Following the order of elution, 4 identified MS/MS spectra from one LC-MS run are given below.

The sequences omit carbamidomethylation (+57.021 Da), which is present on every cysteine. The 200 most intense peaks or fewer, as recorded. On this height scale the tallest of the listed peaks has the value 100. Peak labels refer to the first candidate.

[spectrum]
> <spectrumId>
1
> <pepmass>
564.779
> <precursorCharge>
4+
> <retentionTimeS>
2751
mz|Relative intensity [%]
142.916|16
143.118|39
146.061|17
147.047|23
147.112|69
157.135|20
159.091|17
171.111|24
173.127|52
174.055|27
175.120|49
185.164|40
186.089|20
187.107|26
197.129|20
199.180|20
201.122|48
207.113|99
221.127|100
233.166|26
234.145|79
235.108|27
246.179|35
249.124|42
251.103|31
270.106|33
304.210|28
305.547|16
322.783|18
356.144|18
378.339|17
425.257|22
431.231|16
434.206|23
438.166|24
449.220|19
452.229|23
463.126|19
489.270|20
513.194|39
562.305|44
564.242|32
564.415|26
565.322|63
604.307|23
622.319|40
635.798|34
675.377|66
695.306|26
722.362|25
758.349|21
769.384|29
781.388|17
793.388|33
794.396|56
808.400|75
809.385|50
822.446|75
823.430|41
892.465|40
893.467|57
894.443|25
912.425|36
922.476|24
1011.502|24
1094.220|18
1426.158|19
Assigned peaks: 822.446 [b6], 147.112 [y1], 675.377 [b5], 562.305 [b4], 246.179 [y2], 635.798 [y12(2+)], 758.349 [y6], 449.220 [b3]
Putative peptide: RYELLFYPGDGSVEMHDVK as its M+1 isotope
Confidence: probable
Calculated monoisotopic mass: 2254.0729 Da

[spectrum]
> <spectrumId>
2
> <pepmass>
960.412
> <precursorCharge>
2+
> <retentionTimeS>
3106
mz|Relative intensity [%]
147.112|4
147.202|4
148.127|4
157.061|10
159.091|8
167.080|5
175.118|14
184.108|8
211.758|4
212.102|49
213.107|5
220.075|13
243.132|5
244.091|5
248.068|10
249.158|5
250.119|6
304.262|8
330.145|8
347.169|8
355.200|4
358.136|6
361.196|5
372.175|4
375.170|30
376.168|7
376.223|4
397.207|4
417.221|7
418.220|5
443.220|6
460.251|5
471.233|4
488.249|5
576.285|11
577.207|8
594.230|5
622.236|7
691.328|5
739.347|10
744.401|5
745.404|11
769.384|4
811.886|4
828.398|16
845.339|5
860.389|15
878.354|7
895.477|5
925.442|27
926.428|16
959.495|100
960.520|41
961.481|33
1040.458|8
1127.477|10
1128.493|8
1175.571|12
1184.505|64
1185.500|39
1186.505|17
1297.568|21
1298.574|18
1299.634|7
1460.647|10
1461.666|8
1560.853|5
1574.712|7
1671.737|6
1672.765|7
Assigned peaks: 1184.505 [y9], 1185.500 [y9 isotope], 1186.505 [y9 2nd isotope], 175.118 [y1], 220.075 [a2], 576.285 [y4], 1460.647 [y11], 1127.477 [y8], 248.068 [b2], 739.347 [y5], 1040.458 [y7], 159.091 [W immonium], 1574.712 [y12], 1671.737 [y13], 488.249 [internal PNYL], 361.196 [y2]
Putative peptide: CSPNYLGSDWYNTWR as its M+1 isotope
Confidence: secure
Calculated monoisotopic mass: 1917.8104 Da

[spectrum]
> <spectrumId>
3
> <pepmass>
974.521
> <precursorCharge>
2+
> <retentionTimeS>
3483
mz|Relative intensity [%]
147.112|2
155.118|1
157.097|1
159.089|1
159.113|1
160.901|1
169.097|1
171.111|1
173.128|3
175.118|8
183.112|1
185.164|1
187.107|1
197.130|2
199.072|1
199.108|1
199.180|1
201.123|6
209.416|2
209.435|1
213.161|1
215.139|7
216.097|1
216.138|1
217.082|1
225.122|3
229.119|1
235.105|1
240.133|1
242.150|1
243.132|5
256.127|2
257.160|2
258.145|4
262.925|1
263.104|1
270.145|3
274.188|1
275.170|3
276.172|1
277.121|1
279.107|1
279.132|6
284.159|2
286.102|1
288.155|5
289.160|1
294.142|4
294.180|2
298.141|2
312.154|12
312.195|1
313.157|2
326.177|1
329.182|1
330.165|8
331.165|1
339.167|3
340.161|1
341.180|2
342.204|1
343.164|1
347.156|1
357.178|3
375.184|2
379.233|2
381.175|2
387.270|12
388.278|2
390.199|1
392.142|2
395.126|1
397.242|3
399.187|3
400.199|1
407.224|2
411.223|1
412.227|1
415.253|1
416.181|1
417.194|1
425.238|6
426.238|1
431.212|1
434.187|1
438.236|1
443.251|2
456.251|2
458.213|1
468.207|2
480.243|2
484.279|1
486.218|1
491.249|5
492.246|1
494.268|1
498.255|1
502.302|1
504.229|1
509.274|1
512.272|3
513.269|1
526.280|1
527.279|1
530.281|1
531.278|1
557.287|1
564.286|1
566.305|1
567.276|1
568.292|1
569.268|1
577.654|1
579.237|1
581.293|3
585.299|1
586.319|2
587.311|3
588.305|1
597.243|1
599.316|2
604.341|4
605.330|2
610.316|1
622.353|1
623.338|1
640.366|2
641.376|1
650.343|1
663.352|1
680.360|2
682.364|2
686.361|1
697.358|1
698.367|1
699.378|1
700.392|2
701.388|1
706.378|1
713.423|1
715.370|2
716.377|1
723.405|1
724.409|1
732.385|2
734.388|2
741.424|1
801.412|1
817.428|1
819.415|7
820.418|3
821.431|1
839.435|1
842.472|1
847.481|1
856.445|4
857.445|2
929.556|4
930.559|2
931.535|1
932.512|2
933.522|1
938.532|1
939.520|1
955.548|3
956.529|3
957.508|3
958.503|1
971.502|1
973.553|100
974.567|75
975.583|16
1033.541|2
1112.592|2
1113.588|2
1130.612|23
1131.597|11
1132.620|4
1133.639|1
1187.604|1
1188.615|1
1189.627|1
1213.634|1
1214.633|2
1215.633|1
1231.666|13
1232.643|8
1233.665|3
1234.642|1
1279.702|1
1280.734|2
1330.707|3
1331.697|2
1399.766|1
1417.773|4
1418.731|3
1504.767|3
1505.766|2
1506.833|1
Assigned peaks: 1130.612 [y10], 1231.666 [y11], 312.154 [b3-18], 330.165 [b3], 215.139 [a2], 819.415 [y7], 201.123 [internal LS], 425.238 [b4-18], 243.132 [b2], 491.249 [y4], 288.155 [internal SLS], 604.341 [y5], 1417.773 [y13], 258.145 [y2-17], 1504.767 [y14], 270.145 [internal SLS-18], 820.418 [y7 isotope], 512.272 [b5-18], 173.128 [internal LS-28], 275.170 [y2], 225.122 [b2-18], 1330.707 [y12], 587.311 [y5-17], 257.160 [y2-18], 1505.766 [y14 isotope], 1113.588 [y10-17], 932.512 [y8], 640.366 [internal PTLSQL], 1112.592 [y10-18], 715.370 [y6-17], 313.157 [b3-18 isotope], 443.251 [b4], 1214.633 [y11-17], 147.112 [y1], 375.184 [internal SLSS], 586.319 [y5-18], 732.385 [y6], 1033.541 [y9], 527.279 [internal PTLSQ], 530.281 [b5], 426.238 [b4-18 isotope], 390.199 [y3], 183.112 [internal LS-18], 1213.634 [y11-18], 216.097 [internal SQ], 331.165 [b3 isotope], 276.172 [y2 isotope], 199.072 [internal TD-18], 159.113 [internal SV-28], 217.082 [internal TD], 801.412 [y7-18], 242.150 [internal QL], 415.253 [a4], 933.522 [y8 isotope], 557.287 [y10-17(2+)], 1215.633 [y11-17 isotope], 1399.766 [y13-18], 289.160 [internal SLS isotope], 169.097 [internal SV-18], 329.182 [internal LSQ], 199.108 [internal TP], 716.377 [y6-17 isotope], 171.111 [internal TP-28], 817.428 [b8], 187.107 [internal SV]
Putative peptide: ELSLSSVTPTLSQLTDQK as its M+1 isotope
Confidence: secure
Calculated monoisotopic mass: 1946.0208 Da

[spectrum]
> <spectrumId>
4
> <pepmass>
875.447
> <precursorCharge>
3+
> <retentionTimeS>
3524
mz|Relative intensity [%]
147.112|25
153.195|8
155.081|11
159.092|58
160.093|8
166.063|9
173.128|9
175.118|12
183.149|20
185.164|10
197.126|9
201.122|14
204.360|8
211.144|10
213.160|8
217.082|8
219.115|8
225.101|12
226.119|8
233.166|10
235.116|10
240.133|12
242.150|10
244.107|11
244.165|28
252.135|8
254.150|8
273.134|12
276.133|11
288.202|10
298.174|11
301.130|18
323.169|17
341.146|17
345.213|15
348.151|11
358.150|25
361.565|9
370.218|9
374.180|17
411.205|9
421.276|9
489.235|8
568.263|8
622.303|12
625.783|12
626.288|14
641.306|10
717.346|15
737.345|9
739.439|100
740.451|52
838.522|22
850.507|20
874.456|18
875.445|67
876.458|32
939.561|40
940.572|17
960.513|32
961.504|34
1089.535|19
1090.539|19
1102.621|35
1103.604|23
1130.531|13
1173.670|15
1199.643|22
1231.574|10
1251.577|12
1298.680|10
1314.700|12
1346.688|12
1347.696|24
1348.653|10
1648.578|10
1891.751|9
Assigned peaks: 739.439 [y7], 159.092 [W immonium], 939.561 [y9], 1102.621 [y10], 358.150 [b3], 838.522 [y8], 301.130 [b2], 323.169 [internal PGPA], 940.572 [y9 isotope], 1173.670 [y11], 240.133 [internal PAA], 175.118 [y1], 273.134 [a2], 298.174 [internal TVP], 252.135 [internal PGP], 226.119 [internal GPA], 160.093 [W immonium isotope]
Putative peptide: NWGVQAEQQSPGPAAYTVPSLLGPR as its M+1 isotope
Confidence: probable
Calculated monoisotopic mass: 2622.3190 Da

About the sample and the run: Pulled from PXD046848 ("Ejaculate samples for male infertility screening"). The sample was taken from Homo sapiens. Sample conditions: material: spermatozoa; clinical group: healthy normozoospermic fertile. The protease used was trypsin. The data come from Q Exactive HF.